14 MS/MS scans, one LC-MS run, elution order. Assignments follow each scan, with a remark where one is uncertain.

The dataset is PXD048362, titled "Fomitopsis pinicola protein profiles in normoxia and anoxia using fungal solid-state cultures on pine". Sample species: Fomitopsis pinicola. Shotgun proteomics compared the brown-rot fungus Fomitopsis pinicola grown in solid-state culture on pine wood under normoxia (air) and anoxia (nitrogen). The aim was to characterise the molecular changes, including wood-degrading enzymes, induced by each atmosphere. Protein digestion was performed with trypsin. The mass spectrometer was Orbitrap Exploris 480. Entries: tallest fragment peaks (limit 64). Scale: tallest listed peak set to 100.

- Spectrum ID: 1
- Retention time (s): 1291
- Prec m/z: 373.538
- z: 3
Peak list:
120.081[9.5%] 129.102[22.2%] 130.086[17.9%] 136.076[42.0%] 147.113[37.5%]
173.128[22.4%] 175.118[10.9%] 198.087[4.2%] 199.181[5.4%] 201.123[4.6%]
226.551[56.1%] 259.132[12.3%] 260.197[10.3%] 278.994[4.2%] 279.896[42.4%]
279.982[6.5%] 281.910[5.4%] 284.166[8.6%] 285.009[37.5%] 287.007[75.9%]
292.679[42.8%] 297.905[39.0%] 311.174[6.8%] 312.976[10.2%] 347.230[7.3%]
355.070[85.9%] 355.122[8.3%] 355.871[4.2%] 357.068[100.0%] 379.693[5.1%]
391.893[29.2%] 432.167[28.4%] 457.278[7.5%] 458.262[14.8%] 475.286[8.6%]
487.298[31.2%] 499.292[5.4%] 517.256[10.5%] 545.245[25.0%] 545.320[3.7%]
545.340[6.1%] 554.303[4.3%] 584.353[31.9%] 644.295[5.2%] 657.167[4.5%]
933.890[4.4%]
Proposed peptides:
1. C(+57.02)RDLVQSIK (prob. 0.99)
Calculated mass: 1117.5914 Da; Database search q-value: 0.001; Protein match: Eukaryotic translation initiation factor 3 subunit C (NIP1, S8FND6)
Peak assignments:
y1 147.113
y2 260.197
y3 347.230
y4 475.286
b3 432.167
b4 545.245
y1-H2O 129.102
y1-NH3 130.086
y4-H2O 457.278
y4-NH3 458.262
a4 517.256

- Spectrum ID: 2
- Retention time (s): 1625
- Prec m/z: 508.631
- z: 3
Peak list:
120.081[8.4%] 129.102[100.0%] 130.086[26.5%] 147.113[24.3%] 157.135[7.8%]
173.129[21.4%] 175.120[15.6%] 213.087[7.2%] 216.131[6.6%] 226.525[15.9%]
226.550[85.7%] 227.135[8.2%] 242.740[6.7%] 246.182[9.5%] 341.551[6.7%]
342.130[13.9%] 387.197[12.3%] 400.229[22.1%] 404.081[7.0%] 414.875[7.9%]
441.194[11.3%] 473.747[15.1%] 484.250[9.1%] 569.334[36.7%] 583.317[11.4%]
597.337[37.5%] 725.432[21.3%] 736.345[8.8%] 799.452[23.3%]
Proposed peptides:
1. TREPLKPDEVLVK (prob. 0.99)
Calculated mass: 1522.8719 Da; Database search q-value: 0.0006; Protein match: K Homology domain-containing protein (FOMPIDRAFT_1024915, S8FH79)
Peak assignments:
y1 147.113
y2 246.182
y7 799.452
y7 2+ 400.229
b3 387.197
b4 484.250
b5 597.337
b6 725.432
b10 2+ 583.317
y1-H2O 129.102
y1-NH3 130.086
internal PDE 342.130

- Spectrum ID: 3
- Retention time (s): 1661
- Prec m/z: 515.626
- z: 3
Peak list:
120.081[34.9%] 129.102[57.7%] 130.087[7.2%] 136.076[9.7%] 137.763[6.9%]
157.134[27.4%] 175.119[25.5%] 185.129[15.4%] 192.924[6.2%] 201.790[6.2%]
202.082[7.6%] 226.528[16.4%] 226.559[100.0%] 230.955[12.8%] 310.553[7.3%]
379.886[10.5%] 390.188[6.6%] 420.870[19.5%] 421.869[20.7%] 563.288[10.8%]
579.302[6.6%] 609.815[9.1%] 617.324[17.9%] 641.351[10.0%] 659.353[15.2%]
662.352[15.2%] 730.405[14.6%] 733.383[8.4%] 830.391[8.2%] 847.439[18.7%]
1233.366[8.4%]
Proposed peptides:
1. VKVDSTGKLAELER (prob. 0.90)
Calculated mass: 1543.8570 Da; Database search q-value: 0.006
Peak assignments:
y1 175.119
y5 617.324
y6 730.405
y11 2+ 609.815
y12 2+ 659.353

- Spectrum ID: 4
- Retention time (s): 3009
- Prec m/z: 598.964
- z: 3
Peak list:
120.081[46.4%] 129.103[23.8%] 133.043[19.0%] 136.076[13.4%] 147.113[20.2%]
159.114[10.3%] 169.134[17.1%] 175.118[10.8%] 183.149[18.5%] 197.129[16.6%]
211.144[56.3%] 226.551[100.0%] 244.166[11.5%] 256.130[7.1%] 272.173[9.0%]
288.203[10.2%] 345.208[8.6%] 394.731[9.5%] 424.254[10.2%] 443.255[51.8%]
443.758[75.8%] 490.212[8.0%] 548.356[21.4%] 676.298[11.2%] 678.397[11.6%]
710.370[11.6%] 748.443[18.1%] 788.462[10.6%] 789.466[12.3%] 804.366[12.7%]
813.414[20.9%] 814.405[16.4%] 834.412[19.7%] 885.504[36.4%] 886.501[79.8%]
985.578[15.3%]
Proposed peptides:
1. FNREEQENAEFLLR (prob. 0.90)
Calculated mass: 1793.8697 Da; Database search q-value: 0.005
Peak assignments:
y1 175.118
y2 288.203
y4 548.356
y6 748.443
b5 676.298
b6 804.366
immonium F 120.081

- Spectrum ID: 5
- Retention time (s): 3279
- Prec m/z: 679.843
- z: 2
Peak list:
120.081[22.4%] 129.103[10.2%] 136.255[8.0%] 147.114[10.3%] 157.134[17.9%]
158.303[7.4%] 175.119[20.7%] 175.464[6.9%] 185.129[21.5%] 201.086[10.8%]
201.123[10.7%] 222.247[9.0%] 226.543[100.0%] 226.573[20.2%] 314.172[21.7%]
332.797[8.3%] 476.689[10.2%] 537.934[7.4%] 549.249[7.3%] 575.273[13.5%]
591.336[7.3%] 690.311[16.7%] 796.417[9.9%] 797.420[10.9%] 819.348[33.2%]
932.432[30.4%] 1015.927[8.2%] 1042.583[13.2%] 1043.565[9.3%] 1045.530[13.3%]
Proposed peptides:
1. LAELLEDEAEAR (prob. 0.99)
Calculated mass: 1357.6725 Da; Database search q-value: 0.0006; Protein match: Nonmuscle myosin heavy chain b (DAEQUDRAFT_732373, A0A165LNU6)
Peak assignments:
y1 175.119
y5 575.273
y6 690.311
y7 819.348
y8 932.432
y9 1045.530
b2 185.129
b3 314.172
a2 157.134

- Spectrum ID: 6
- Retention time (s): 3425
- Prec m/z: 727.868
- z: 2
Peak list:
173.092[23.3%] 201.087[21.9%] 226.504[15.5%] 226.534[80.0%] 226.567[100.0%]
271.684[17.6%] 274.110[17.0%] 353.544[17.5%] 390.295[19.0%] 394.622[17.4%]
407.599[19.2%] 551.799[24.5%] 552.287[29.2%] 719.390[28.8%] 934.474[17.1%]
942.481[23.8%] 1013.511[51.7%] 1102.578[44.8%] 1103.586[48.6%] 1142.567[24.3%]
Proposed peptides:
1. EAIQAYQALEYR (prob. 0.90)
Calculated mass: 1453.7201 Da; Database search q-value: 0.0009
Peak assignments:
y7 942.481
y8 1013.511
b2 201.087
a2 173.092

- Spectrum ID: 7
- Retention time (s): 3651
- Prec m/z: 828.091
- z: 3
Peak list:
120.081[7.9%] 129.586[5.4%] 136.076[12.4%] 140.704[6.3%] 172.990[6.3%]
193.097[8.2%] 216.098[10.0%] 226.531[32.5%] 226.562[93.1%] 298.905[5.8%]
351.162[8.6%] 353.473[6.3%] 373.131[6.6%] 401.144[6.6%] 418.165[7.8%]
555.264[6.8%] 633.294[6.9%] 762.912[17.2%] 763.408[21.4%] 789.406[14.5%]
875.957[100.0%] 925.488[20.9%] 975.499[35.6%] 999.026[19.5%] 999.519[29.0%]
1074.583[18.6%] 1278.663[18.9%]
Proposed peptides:
1. LDEQFVPEPVARPTGNESLVER (prob. 0.60)
Peak assignments:
y14 2+ 762.912
y17 2+ 925.488
y18 2+ 999.026
b5 633.294
b16 2+ 875.957
immonium F 120.081
y14 2+ isotope 763.408
y18 2+ isotope 999.519

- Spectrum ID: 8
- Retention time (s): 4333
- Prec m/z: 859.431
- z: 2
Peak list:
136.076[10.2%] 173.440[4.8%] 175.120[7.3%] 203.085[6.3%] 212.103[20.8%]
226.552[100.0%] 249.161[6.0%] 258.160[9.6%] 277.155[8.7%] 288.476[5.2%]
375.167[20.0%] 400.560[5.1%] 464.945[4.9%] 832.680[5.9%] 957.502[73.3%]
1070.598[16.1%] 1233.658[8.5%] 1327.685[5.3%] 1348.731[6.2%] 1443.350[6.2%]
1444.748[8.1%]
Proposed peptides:
1. MAAPNYLPTDQDILR (prob. 0.90)
Calculated mass: 1716.8505 Da; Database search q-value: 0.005; Protein match: Guanine nucleotide-binding protein subunit alpha (FOMPIDRAFT_1034807, S8FUA4)
Peak assignments:
y1 175.120
y8 957.502
y9 1070.598
y10 1233.658
y12 1444.748
b2 203.085
internal PNY 375.167
immonium Y 136.076

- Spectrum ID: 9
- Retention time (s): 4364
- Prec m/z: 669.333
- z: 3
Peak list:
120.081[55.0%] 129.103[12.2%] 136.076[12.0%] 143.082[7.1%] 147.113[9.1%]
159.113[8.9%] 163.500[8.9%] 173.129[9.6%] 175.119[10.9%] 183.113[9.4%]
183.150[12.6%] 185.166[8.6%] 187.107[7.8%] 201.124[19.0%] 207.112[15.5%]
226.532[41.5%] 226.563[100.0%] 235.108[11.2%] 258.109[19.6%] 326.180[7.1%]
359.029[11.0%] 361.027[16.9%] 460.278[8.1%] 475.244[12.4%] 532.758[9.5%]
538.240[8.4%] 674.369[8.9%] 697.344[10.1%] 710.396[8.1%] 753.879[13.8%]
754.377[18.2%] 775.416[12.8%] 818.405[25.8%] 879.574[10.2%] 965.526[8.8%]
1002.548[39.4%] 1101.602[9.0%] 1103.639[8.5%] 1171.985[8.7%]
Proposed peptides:
1. AADIELTIDDFQEVRDR (prob. 0.99)
Calculated mass: 2004.9752 Da; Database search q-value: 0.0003; Protein match: dihydroxy-acid dehydratase (FOMPIDRAFT_1021759, S8EMA7)
Peak assignments:
y1 175.119
y5 674.369
y7 2+ 475.244
y8 2+ 532.758
y11 2+ 697.344
y12 2+ 753.879
y13 2+ 818.405
b2 143.082
b3 258.109
immonium F 120.081
y12 2+ isotope 754.377

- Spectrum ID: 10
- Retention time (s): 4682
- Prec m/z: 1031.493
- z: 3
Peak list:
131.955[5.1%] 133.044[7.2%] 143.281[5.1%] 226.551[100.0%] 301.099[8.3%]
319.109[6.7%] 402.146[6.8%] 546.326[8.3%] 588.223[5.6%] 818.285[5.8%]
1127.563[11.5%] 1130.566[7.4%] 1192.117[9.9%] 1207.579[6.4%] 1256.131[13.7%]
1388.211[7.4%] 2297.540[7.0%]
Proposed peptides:
1. C(+57.02)SATYGAQTFEAAGSLSFLPDRTDGGSVVK (prob. 0.60)
Peak assignments:
y6 546.326
y11 1130.566
y22 2+ 1127.563
b3 319.109
b3-H2O 301.099
b4-H2O 402.146
b23-H2O 2+ 1207.579
a1 133.044

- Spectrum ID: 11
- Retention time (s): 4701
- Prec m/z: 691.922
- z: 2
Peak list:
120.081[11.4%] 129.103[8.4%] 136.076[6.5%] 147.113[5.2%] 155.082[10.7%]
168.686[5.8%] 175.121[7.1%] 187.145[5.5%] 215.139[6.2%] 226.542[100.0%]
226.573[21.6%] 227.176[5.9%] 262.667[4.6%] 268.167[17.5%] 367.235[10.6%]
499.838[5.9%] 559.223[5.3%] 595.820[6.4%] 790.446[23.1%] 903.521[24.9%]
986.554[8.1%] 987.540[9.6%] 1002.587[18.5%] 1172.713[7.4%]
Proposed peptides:
1. IPGIVISASVLSAR (prob. 0.90)
Calculated mass: 1381.8293 Da; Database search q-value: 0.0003
Peak assignments:
y1 175.121
y8 790.446
y9 903.521
y10 1002.587
y12 1172.713
b3 268.167
internal PGIV 367.235

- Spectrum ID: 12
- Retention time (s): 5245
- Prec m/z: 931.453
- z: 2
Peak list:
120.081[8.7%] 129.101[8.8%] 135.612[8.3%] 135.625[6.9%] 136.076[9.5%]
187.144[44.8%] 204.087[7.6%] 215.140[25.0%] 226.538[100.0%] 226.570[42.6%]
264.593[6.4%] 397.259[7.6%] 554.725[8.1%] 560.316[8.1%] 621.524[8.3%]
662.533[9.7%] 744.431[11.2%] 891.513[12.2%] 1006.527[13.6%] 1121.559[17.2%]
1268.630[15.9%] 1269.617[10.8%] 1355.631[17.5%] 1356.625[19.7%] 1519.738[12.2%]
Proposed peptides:
1. TIEYSFDDFAISQVAR (prob. 0.90)
Calculated mass: 1860.8894 Da; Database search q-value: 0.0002
Peak assignments:
y5 560.316
y7 744.431
y8 891.513
y9 1006.527
y10 1121.559
y11 1268.630
b2 215.140
a2 187.144
immonium F 120.081
immonium Y 136.076

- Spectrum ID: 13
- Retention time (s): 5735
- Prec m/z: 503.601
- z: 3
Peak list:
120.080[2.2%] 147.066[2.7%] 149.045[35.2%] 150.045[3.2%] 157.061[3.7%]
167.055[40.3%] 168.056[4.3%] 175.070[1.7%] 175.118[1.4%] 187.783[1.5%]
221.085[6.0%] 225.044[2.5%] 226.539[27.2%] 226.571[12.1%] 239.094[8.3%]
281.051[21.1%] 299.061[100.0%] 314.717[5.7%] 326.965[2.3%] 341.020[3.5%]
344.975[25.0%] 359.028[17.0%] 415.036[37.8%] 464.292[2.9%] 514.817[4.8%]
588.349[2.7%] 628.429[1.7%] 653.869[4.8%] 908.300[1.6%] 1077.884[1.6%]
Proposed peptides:
1. SDMFTALDALLRR (prob. 0.90)
Calculated mass: 1507.7817 Da; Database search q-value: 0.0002; Protein match: TATA-binding protein interacting (TIP20) domain-containing protein (FOMPIDRAFT_1061571, S8FI96)
Peak assignments:
y1 175.118
y5 628.429
y5 2+ 314.717
y8 2+ 464.292
y9 2+ 514.817
y10 2+ 588.349
y11 2+ 653.869
a2 175.070
immonium F 120.080

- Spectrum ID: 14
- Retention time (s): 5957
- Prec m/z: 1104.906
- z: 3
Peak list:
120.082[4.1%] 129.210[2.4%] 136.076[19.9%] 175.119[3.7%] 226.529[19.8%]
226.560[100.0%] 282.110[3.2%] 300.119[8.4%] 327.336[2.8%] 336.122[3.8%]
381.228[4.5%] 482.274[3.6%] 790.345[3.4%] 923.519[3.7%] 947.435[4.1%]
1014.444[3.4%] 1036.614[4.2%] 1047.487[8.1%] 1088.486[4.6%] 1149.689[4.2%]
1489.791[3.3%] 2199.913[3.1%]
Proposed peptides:
1. DGYPSDPDEIFLTAGASAGVSLLLNTLITPHK (prob. 0.60)
Peak assignments:
y3 381.228
y4 482.274
y8 923.519
y9 1036.614
y10 1149.689
b3 336.122
internal PSD-H2O 282.110
internal PSD 300.119
immonium F 120.082
immonium Y 136.076